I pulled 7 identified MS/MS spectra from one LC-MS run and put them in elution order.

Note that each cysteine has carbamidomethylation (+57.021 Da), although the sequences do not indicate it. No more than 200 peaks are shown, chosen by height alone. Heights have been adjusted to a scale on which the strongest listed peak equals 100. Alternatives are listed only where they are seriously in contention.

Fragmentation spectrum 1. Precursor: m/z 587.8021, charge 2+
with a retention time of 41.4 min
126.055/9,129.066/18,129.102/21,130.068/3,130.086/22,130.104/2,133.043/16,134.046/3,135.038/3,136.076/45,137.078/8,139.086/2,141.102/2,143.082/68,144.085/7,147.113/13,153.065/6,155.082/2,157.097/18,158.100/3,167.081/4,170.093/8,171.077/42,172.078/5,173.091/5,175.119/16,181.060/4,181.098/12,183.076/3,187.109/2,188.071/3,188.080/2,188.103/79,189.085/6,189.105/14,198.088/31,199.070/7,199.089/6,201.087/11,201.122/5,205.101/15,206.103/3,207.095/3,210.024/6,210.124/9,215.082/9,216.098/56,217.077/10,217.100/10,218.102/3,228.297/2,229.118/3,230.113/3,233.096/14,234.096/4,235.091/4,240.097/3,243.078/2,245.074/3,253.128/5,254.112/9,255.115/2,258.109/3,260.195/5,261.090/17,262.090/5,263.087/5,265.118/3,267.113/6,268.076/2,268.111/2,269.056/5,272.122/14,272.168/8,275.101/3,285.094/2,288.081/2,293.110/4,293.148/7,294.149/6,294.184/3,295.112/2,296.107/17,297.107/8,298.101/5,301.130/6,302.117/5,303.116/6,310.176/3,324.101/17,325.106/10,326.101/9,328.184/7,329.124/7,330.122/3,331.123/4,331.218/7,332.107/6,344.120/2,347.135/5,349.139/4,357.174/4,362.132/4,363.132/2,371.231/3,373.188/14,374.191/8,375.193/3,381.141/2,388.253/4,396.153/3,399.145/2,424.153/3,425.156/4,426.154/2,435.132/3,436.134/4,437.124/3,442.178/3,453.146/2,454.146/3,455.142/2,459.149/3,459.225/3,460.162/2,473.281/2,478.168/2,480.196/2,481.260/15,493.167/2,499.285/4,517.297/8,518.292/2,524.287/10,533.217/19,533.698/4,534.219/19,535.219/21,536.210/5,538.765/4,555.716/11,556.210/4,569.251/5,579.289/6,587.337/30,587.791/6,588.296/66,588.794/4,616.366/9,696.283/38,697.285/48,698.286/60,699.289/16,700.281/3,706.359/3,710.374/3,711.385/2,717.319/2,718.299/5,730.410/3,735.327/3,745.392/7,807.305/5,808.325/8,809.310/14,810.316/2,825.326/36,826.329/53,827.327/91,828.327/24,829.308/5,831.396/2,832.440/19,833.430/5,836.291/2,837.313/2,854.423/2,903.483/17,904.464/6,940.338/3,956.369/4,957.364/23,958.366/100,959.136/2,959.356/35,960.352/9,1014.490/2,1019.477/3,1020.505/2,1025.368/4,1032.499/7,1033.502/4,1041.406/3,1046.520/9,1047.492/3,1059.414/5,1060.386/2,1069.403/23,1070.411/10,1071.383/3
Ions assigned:
mz,ion
147.11,y1
260.20,y2
388.25,y3
517.30,y4
616.37,y5
832.44,y7
903.48,y8
1032.50,y9
143.08,b2
272.12,b3
129.10,y1-H2O
130.09,y1-NH3
371.23,y3-NH3
499.29,y4-H2O
1014.49,y9-H2O
254.11,b3-H2O
579.29,parent-NH3^2
130.10,y1-H2O 13C
144.09,b2 13C
255.12,b3-H2O 13C
1033.50,y9 13C
Best candidate: AAEASEVEQIK, high
Precursor neutral mass: 1173.590 Da

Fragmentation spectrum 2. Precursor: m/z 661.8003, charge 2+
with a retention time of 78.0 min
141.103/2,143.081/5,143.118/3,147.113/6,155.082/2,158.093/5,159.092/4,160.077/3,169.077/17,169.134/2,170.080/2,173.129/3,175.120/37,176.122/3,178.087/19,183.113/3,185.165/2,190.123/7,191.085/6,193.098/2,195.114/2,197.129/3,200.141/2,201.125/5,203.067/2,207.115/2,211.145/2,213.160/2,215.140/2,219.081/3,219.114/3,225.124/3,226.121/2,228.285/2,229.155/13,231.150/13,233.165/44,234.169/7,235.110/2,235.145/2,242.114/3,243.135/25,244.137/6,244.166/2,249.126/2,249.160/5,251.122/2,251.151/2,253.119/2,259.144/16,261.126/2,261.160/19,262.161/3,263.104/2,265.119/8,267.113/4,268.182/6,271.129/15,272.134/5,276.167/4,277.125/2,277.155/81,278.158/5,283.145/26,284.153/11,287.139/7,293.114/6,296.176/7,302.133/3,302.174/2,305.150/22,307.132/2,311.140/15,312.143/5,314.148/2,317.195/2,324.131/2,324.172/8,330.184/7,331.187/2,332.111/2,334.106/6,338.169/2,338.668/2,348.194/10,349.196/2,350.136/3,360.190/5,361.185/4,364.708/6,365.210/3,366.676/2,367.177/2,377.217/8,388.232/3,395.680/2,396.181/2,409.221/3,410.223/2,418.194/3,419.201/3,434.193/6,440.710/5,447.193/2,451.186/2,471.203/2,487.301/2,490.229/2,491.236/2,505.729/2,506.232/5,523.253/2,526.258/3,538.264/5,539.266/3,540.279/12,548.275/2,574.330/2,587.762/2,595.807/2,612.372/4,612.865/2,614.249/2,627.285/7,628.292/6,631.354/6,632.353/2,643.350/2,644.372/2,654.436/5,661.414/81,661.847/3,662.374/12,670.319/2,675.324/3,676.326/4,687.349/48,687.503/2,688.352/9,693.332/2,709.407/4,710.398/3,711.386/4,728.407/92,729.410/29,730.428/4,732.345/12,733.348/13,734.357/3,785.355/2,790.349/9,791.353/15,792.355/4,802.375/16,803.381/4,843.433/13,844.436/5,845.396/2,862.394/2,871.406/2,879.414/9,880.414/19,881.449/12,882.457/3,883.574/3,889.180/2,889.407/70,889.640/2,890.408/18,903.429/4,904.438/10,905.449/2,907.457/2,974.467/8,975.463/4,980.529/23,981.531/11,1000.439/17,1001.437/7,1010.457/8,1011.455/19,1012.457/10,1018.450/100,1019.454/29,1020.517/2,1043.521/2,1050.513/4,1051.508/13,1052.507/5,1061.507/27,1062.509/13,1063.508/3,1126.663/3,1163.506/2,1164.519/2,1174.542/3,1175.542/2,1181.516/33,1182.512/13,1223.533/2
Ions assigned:
mz,ion
175.12,y1
276.17,y2
377.22,y3
540.28,y4
687.35,y5
802.38,y6
889.41,y7
1018.45,y8
1181.52,y9
305.15,b2
434.19,b3
158.09,y1-NH3
259.14,y2-NH3
360.19,y3-NH3
523.25,y4-NH3
670.32,y5-NH3
785.36,y6-NH3
1000.44,y8-H2O
1163.51,y9-H2O
287.14,b2-H2O
277.16,a2
332.11,internal ESD
350.14,internal SDF
176.12,y1 13C
278.16,a2 13C
688.35,y5 13C
803.38,y6 13C
890.41,y7 13C
1001.44,y8-H2O 13C
1019.45,y8 13C
1164.52,y9-H2O 13C
1182.51,y9 13C
Best candidate: (+42.01)-VYESDFYTTR, very high
Precursor neutral mass: 1321.586 Da

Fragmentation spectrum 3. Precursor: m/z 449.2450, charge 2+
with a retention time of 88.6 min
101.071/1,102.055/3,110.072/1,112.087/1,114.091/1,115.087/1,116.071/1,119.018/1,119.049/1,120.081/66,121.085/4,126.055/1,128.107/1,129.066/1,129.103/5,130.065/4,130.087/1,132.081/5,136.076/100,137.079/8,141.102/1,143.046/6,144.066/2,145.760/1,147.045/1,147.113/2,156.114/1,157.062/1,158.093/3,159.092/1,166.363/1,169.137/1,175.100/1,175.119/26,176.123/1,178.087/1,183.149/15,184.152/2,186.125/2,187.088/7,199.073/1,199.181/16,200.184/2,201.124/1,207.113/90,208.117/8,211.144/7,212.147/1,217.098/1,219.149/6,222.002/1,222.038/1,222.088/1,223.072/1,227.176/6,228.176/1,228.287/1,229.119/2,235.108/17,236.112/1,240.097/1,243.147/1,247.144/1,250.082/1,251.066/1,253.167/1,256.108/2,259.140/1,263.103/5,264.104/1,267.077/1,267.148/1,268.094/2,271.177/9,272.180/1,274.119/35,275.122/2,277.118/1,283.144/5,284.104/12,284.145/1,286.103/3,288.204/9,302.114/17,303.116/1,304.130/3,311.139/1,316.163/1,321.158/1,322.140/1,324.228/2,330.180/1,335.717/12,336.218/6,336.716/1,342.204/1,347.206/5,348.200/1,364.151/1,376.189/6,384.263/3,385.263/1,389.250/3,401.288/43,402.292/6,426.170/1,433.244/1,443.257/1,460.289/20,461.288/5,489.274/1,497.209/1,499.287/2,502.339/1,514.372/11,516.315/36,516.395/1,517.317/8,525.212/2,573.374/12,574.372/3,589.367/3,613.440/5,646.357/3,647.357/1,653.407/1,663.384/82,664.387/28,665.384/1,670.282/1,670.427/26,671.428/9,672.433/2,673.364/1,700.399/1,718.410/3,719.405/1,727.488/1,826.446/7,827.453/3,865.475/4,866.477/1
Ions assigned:
mz,ion
175.12,y1
288.20,y2
401.29,y3
516.32,y4
663.38,y5
826.45,y6
235.11,b2
497.21,b4
158.09,y1-NH3
271.18,y2-NH3
384.26,y3-NH3
499.29,y4-NH3
646.36,y5-NH3
217.10,b2-H2O
207.11,a2
201.12,internal DI-CO
229.12,internal DI
263.10,internal FD
283.14,internal YF-CO
311.14,internal YF
342.20,internal DIL
376.19,internal FDI
426.17,internal YFD
489.27,internal FDIL
112.09,imm. R-NH3
120.08,imm. F
136.08,imm. Y
121.09,imm. F 13C
137.08,imm. Y 13C
176.12,y1 13C
208.12,a2 13C
236.11,b2 13C
264.10,internal FD 13C
272.18,y2-NH3 13C
284.15,internal YF-CO 13C
385.26,y3-NH3 13C
402.29,y3 13C
517.32,y4 13C
647.36,y5-NH3 13C
664.39,y5 13C
827.45,y6 13C
Best candidate: AYFDILR, very high
Precursor neutral mass: 896.475 Da
Another precursor seems to contribute: LLPLLATR (2+), giving b2 227.18, b3 324.23, y3 347.21, y4 460.29, y5 573.37, y6 670.43

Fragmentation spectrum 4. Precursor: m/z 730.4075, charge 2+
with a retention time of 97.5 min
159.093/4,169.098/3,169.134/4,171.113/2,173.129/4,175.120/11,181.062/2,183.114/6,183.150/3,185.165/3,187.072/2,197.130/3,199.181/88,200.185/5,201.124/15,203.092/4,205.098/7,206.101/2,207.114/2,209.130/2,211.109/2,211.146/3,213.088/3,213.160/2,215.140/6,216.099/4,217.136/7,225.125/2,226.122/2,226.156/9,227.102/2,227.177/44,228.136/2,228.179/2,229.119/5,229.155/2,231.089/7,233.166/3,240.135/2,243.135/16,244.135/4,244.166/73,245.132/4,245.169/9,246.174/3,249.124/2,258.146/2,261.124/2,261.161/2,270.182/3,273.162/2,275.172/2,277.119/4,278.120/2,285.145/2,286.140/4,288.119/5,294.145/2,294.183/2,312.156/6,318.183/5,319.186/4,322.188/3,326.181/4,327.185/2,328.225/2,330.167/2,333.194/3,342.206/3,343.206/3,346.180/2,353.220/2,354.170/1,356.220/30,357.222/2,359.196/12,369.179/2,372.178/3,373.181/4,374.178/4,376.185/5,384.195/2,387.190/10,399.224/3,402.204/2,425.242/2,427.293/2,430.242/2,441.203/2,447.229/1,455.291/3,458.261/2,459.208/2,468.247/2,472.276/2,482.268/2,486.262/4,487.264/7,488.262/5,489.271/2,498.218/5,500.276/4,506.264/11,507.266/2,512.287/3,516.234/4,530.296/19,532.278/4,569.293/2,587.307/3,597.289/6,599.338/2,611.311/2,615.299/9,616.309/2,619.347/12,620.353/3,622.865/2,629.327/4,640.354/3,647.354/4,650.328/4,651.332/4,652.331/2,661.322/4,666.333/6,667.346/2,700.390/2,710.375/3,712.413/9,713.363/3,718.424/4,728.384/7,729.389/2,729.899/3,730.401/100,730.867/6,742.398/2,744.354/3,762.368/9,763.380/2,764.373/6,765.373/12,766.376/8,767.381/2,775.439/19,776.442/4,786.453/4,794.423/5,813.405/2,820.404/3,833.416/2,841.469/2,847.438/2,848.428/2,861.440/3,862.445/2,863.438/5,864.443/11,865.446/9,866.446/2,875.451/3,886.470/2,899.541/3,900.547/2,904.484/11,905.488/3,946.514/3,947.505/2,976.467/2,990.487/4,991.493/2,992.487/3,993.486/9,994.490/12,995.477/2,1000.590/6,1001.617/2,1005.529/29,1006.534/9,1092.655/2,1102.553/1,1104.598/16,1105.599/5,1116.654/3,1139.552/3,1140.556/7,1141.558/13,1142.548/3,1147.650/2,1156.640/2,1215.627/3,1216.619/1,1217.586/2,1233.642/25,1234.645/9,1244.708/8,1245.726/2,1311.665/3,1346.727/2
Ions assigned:
mz,ion
244.17,y2
359.20,y3
506.26,y4
619.35,y5
718.42,y6
775.44,y7
904.48,y8
1005.53,y9
1104.60,y10
1233.64,y11
1346.73,y12
227.18,b2
356.22,b3
455.29,b4
742.40,b7
841.47,b8
226.16,y2-H2O
886.47,y8-H2O
1215.63,y11-H2O
199.18,a2
328.23,a3
427.29,a4
173.13,internal VT-CO
183.11,internal VT-H2O
185.17,internal VI-CO
187.07,internal EG
201.12,internal VT
211.11,internal EV-H2O
213.09,internal DP
213.16,internal VI
215.14,internal IE-CO
225.13,internal IE-H2O
229.12,internal EV
233.17,internal IF-CO
243.14,internal IE
261.16,internal IF
270.18,internal GVI
286.14,internal EGV
288.12,internal TEG
312.16,internal EVT-H2O
330.17,internal EVT
342.21,internal IEV
376.19,internal IFD
387.19,internal VTEG
399.22,internal EGVI
459.21,internal EVTE
200.19,a2 13C
228.18,b2 13C
245.17,y2 13C
246.17,y2 13C2
357.22,b3 13C
507.27,y4 13C
620.35,y5 13C
776.44,y7 13C
905.49,y8 13C
1006.53,y9 13C
1105.60,y10 13C
1234.65,y11 13C
Best candidate: IIEVTEGVIFDPK, very high
Precursor neutral mass: 1458.800 Da
Another precursor seems to contribute: FGLFEVNYGSPAR (2+), giving y1 175.12, b2 205.10, b3 318.18, y4 430.24, y5 487.26, y6 650.33, y7 764.37, y8 863.44, y9 992.49, y10 1139.55

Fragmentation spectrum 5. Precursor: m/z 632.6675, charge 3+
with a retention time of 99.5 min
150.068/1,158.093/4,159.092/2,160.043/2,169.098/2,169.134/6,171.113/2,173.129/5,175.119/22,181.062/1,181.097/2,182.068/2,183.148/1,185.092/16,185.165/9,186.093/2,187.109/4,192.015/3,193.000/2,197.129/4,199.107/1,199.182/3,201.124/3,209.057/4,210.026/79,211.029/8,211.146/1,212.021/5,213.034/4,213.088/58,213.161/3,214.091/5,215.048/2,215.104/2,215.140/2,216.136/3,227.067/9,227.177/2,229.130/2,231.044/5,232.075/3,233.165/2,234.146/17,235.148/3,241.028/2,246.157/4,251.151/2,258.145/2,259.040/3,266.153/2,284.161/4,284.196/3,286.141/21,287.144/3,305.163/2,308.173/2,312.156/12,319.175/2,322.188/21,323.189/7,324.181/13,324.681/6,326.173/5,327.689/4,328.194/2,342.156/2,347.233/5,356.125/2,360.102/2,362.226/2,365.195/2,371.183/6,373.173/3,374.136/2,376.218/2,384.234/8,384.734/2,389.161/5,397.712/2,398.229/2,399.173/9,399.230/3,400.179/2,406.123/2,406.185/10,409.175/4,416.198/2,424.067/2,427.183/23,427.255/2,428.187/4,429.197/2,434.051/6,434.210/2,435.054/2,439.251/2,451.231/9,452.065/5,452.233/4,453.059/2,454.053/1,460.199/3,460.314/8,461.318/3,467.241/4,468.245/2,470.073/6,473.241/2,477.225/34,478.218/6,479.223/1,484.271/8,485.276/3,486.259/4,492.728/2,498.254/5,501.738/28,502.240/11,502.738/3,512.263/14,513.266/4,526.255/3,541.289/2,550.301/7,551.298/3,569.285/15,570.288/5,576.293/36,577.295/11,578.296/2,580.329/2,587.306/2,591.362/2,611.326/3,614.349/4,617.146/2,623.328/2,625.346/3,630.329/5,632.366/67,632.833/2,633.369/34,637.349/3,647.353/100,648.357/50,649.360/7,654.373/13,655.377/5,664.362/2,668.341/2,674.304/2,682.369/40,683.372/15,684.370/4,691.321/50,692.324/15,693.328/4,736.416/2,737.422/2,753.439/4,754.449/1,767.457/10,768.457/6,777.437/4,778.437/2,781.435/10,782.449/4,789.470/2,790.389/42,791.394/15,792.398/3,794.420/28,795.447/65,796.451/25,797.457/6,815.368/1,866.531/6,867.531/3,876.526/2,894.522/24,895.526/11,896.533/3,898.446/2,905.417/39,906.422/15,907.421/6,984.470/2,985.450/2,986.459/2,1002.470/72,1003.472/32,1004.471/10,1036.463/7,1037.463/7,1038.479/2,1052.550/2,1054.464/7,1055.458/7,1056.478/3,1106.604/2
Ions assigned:
mz,ion
175.12,y1
246.16,y2
406.19,y3
477.23,y4
576.29,y5
691.32,y6
790.39,y7
905.42,y8
1002.47,y9
501.74,y9^2
664.36,y12^2
512.26,b5
569.29,b6
682.37,b7
795.45,b8
398.23,b8^2
894.52,b9
1106.60,b11
158.09,y1-NH3
229.13,y2-NH3
389.16,y3-NH3
460.20,y4-NH3
985.45,y9-NH3
492.73,y9-H2O^2
777.44,b8-H2O
484.27,a5
541.29,a6
654.37,a7
767.46,a8
866.53,a9
169.13,internal VP-CO
171.11,internal IG
185.09,internal PD-CO
185.17,internal LV-CO
187.11,internal DV-CO
197.13,internal VP
199.18,internal IL-CO
213.09,internal PD
213.16,internal LV
215.10,internal DV
227.18,internal IL
232.08,internal AC
251.15,internal HI
284.20,internal IGI
286.14,internal DVA
308.17,internal GHI
312.16,internal VPD
342.16,internal FGH
365.20,internal GHIG
427.18,internal PDVD
429.20,internal DVDV
526.26,internal PDVDV
186.09,internal PD-CO 13C
214.09,internal PD 13C
287.14,internal DVA 13C
428.19,internal PDVD 13C
485.28,a5 13C
502.24,y9^2 13C
502.74,y9^2 13C2
513.27,b5 13C
570.29,b6 13C
577.30,y5 13C
578.30,y5 13C2
655.38,a7 13C
683.37,b7 13C
684.37,b7 13C2
692.32,y6 13C
693.33,y6 13C2
768.46,a8 13C
778.44,b8-H2O 13C
791.39,y7 13C
792.40,y7 13C2
796.45,b8 13C
797.46,b8 13C2
867.53,a9 13C
895.53,b9 13C
896.53,b9 13C2
906.42,y8 13C
907.42,y8 13C2
986.46,y9-NH3 13C
1003.47,y9 13C
1004.47,y9 13C2
Best candidate: GFGHIGILVPDVDVACAR, very high
Precursor neutral mass: 1894.981 Da

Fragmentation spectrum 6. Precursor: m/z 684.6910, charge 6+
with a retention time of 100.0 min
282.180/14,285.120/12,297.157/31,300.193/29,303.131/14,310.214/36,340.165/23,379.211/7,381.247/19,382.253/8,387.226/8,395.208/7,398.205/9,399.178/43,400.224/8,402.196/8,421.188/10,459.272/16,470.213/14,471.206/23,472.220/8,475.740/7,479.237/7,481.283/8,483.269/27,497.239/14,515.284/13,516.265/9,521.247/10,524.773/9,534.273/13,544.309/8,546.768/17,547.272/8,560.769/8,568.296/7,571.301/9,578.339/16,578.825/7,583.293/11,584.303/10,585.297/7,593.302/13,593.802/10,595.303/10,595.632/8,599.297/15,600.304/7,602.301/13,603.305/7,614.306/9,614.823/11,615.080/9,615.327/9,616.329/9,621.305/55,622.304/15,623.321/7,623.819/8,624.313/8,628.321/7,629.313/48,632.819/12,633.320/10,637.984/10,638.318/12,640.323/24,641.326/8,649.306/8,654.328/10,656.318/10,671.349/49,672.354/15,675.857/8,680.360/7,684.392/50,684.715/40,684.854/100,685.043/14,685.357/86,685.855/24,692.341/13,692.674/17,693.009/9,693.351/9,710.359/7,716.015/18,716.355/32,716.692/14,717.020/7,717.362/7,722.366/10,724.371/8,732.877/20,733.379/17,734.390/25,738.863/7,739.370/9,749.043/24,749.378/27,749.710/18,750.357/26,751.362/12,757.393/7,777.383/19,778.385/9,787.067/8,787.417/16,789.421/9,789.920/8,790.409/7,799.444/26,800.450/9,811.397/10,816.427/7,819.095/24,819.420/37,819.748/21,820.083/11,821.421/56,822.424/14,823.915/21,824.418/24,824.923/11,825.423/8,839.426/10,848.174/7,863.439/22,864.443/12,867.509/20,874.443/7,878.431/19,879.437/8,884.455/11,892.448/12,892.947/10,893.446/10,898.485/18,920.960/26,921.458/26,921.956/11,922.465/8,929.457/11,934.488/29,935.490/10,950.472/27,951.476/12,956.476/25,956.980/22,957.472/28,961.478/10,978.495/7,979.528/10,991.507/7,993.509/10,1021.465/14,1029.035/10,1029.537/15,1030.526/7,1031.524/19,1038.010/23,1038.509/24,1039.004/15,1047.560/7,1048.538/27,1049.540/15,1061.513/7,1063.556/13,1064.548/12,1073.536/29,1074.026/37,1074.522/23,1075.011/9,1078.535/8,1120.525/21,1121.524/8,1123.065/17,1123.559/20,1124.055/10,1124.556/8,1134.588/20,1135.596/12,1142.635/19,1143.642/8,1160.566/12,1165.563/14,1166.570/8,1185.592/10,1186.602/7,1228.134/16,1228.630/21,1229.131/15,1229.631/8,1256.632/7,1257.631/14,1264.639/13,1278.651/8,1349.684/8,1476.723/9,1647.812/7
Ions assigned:
mz,ion
399.18,y3
470.21,y4
583.29,y5
640.32,y6
777.38,y7
878.43,y8
991.51,y9
1048.54,y10
524.77,y10^2
1185.59,y11
593.30,y11^2
1256.63,y12
710.36,y13^2
1476.72,y14
738.86,y14^2
823.92,y16^2
892.45,y17^2
595.30,y17^3
920.96,y18^2
614.31,y18^3
956.48,y19^2
637.98,y19^3
1038.01,y20^2
692.34,y20^3
1073.54,y21^2
716.02,y21^3
1123.07,y22^2
749.04,y22^3
1228.13,y24^2
819.10,y24^3
300.19,b3
387.23,b4
515.28,b5
732.88,b14^2
789.42,b15^2
1030.53,y10-H2O
282.18,b3-H2O
585.30,b6-NH3
724.37,b14-NH3^2
816.43,b16-NH3^2
285.12,internal SQS-H2O
297.16,internal PAQ
303.13,internal SQS
310.21,internal PLV
379.21,internal AHGL
481.28,internal PAQIA
593.80,y11^2 13C
595.63,y17^3 13C
638.32,y19^3 13C
641.33,y6 13C
692.67,y20^3 13C
693.01,y20^3 13C2
716.36,y21^3 13C
716.69,y21^3 13C2
733.38,b14^2 13C
739.37,y14^2 13C
749.38,y22^3 13C
749.71,y22^3 13C2
778.39,y7 13C
789.92,b15^2 13C
824.42,y16^2 13C
824.92,y16^2 13C2
825.42,y16^2 13C3
879.44,y8 13C
892.95,y17^2 13C
893.45,y17^2 13C2
921.46,y18^2 13C
921.96,y18^2 13C2
922.47,y18^2 13C3
956.98,y19^2 13C
1038.51,y20^2 13C
1039.00,y20^2 13C2
1049.54,y10 13C
1123.56,y22^2 13C
1124.06,y22^2 13C2
1124.56,y22^2 13C3
1186.60,y11 13C
1228.63,y24^2 13C
1229.13,y24^2 13C2
1229.63,y24^2 13C3
Best candidate: TVVSQSLTQSHPAQIAPLVAYAGHGLGYAHGLTHGLAHGW, very high
Precursor neutral mass: 4102.102 Da
Another precursor seems to contribute: VPFAAHGYGGYLSLSIMDR (3+), giving y3 421.19, y4 534.27, y5 621.31, y6 734.39, y7 821.42, b11 1120.53

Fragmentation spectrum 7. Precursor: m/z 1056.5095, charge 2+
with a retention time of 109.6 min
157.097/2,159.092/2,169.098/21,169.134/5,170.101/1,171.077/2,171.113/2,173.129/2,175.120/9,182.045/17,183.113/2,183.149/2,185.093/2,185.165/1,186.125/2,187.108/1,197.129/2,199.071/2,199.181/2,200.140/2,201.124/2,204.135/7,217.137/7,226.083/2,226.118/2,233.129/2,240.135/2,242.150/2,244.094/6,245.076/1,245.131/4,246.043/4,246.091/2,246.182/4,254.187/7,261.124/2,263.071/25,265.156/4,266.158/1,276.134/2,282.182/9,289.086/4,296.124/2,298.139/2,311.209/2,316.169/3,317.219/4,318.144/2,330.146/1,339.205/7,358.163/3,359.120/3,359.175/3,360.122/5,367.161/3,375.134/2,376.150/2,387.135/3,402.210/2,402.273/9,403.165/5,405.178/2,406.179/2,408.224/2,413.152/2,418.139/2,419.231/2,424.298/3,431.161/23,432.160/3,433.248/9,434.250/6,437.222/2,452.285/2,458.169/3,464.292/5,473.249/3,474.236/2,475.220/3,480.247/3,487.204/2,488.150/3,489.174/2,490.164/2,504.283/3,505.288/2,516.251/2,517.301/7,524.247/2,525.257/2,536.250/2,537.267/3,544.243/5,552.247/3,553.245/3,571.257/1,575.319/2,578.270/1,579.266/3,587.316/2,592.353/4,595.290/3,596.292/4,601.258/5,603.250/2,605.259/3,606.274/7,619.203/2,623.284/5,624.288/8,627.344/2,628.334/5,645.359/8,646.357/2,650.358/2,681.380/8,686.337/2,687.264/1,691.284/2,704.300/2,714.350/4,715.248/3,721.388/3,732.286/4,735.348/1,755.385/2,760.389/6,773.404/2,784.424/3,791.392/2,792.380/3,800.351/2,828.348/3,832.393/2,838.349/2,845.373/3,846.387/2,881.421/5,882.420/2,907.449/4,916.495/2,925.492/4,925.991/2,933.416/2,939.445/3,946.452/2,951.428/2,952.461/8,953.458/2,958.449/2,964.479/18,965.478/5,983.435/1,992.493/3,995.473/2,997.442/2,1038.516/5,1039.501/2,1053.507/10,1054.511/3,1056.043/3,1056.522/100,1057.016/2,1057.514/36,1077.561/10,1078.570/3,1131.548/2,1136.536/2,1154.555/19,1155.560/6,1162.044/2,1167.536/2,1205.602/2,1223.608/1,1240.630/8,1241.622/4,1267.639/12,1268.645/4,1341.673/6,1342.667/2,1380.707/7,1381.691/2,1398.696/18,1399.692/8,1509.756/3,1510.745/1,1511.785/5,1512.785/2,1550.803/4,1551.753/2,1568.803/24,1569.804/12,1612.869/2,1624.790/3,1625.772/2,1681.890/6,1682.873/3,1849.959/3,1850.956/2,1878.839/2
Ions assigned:
mz,ion
204.14,y2
317.22,y3
464.29,y4
592.35,y5
721.39,y6
881.42,y7
952.46,y8
1053.51,y9
1154.56,y10
1267.64,y11
1380.71,y12
1509.76,y13
755.39,y13^2
1624.79,y14
245.13,b2
359.18,b3
603.25,b5
732.29,b6
845.37,b7
958.45,b8
186.13,y2-H2O
187.11,y2-NH3
575.32,y5-NH3
1136.54,y10-H2O
828.35,b7-NH3
217.14,a2
882.42,y7 13C
953.46,y8 13C
1054.51,y9 13C
1155.56,y10 13C
1268.65,y11 13C
Best candidate: IMNEDELLTTACEQFLGK, very high
Precursor neutral mass: 2111.004 Da

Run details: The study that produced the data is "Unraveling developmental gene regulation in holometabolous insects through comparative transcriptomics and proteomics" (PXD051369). Source organism: Bombyx mori. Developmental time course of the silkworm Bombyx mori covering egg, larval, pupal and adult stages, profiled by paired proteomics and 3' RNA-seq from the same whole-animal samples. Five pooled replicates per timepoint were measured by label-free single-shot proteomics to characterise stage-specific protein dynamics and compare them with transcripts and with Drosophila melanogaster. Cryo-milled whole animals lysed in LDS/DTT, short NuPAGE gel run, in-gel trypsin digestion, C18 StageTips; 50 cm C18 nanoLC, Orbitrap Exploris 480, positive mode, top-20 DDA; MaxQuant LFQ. Experimental condition: material: whole animal; time: pupa, day 3 post-pupation; stage: pupa. The digest was prepared with trypsin. For these measurements the instrument was Orbitrap Exploris 480 and fragmentation was done by HCD.